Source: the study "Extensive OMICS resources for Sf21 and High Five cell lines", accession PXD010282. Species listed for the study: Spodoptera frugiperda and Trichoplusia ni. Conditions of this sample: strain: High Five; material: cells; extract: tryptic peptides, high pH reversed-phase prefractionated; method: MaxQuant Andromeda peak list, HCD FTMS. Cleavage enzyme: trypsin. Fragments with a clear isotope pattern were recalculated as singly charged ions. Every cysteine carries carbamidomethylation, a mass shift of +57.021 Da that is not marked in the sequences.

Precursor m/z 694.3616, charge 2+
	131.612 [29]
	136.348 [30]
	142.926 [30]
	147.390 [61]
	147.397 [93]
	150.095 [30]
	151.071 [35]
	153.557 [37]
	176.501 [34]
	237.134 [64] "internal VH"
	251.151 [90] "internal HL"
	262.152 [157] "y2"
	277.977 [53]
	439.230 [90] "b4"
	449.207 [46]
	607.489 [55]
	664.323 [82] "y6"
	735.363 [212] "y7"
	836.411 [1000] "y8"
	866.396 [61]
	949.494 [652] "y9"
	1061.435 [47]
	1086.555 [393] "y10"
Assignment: TTVHLTATTAESR (very strong)
Modifications: none
Error: -1.2 ppm
Share of listed intensity explained: 81%
Cleavages seen: 6 of 12
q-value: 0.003
Neutral mass: 1386.709 Da